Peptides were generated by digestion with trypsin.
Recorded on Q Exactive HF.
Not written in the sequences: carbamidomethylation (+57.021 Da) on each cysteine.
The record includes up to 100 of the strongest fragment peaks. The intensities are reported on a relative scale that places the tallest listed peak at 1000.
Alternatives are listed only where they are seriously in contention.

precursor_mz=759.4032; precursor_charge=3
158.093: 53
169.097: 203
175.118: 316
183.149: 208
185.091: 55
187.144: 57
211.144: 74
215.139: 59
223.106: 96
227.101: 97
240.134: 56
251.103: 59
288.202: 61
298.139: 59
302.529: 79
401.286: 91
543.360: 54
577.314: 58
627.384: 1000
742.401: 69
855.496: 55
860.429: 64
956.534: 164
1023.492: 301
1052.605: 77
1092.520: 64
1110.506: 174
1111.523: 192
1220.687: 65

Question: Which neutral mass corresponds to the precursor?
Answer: Neutral mass: 2275.188 Da; formula: (m/z − 1.00728) × 3.

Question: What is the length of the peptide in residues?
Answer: A total of 20 residues.

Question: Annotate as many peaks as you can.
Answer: 158.093 [y1-NH3] | 169.097 [int. PA] | 175.118 [y1] | 183.149 [int. PL-CO] | 185.091 [int. SP] | 187.144 [int. LT-CO] | 211.144 [int. PL] | 215.139 [int. LT] | 223.106 [a2] | 227.101 [int. PE] | 251.103 [b2] | 288.202 [y2] | 401.286 [y3] | 577.314 [b5] | 627.384 [y5] | 742.401 [y6] | 855.496 [y7] | 956.534 [y8] | 1023.492 [b9] | 1052.605 [y9-NH3] | 1092.520 [b10-H2O] | 1110.506 [b10]

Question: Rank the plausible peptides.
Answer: YSLGRYPADSPLTLDPELLR
Conf.: high, 99%

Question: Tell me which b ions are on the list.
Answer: b2, b5, b9 and b10.

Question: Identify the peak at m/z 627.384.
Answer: Identity of m/z 627.384: y5 - the last 5 residues (PELLR), charge 1+.

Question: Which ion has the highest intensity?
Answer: The peak at m/z 627.384 is y5: the last 5 residues (PELLR), charge 1+.